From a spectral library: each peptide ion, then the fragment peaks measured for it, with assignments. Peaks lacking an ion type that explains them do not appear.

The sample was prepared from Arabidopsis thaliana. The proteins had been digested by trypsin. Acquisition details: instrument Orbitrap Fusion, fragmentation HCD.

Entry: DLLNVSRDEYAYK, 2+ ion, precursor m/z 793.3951
136.075   999 "immonium Y"
1276.607   830 "b11+"
1042.507   659 "b9+"
201.122   624 "a2+"
310.174   571 "y2+"
147.112   474 "y1+"
1248.613   474 "a11+"
229.117   404 "b2+"
1244.579   374 "y10+"
129.101   347 "y1-H2O+"
1439.670   310 "b12+"
1205.567   297 "b10+"
679.338   269 "y11++"
130.085   253 "y1-NH3+"
1031.472   248 "y8+"
1411.677   227 "a12+"
735.878   209 "y12++"
1357.659   167 "y11+"
1130.533   150 "y9+"
913.463   145 "b8+"
381.211   133 "y3+"
544.276   127 "y4+"
1227.568   118 "y10-NH3+"
944.438   106 "y7+"
292.165   98 "y2-H2O+"
456.238   94 "b4+"
1259.589   92 "b11-NH3+"
555.317   89 "b5+"
622.794   81 "y10++"
342.204   77 "b3+"
784.884   75 "parent-NH3++"
673.323   62 "y5+"
228.133   59 "int LN"
630.302   49 "b11-NH3++"
Confidence: almost certain

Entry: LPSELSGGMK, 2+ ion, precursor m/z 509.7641
453.224   999 "y9++"
808.387   613 "y8+"
86.096   284 "immonium L/I"
905.439   246 "y9+"
721.357   180 "y7+"
592.310   171 "y6+"
479.229   147 "y5+"
183.149   121 "a2+"
129.102   98 "y1-H2O+"
185.093   95 "int PS"
211.144   86 "b2+"
147.112   64 "y1+"
84.080   56 "immonium K-NH3"
392.196   49 "y4+"
157.096   46 "int PS-CO"
314.136   46 "int PSE"
296.123   38 "int PSE-H2O"
Confidence: almost certain